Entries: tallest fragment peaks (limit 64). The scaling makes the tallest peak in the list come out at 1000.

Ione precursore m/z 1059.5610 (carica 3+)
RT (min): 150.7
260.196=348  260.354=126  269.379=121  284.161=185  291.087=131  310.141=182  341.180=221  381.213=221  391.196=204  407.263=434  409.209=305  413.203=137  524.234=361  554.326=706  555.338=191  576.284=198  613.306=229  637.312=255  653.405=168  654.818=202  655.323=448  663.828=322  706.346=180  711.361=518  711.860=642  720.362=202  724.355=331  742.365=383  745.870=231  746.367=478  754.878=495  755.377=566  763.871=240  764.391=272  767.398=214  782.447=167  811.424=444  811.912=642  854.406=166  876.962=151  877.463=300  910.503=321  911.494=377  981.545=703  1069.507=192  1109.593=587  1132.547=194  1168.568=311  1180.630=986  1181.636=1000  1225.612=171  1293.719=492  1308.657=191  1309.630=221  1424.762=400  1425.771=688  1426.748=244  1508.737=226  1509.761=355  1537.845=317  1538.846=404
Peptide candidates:
* EPTVDISPETVGTLSLIMLAQAQEVFFLK, probability 99%
Calculated mass: 3175.6727 Da | Error: -3.6 ppm | Intensity explained: 54% | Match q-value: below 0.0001 | Observed mass: 3175.661 Da
Peak identities: 260.20 y2 | 310.14 b3-H2O | 407.26 y3 | 409.21 b4-H2O | 413.20 int. PTVD | 524.23 b5-H2O | 554.33 y4 | 637.31 b6-H2O | 653.41 y5 | 655.32 b6 | 724.36 b7-H2O | 742.37 b7 | 782.45 y6 | 910.50 y7 | 981.55 y8 | 1069.51 b10 | 1109.59 y9 | 1168.57 b11 | 1180.63 y10 | 1181.64 y10 13C | 1225.61 b12 | 1293.72 y11 | 1308.66 b13-H2O | 1424.76 y12 | 1425.77 y12 13C | 1508.74 b15-H2O | 1537.85 y13 | 1538.85 y13 13C

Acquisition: Sample species: Cricetulus griseus. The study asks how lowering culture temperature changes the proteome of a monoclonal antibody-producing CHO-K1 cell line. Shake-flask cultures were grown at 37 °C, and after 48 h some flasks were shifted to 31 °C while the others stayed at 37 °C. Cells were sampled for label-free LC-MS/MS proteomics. The sample: strain: CHO-K1 (monoclonal antibody producing); material: cells; medium: SFM-II; treatment: temperature shift to 31 °C. Enzyme used for proteolysis: trypsin. The measurements used Orbitrap Eclipse as the mass spectrometer and HCD for fragmentation.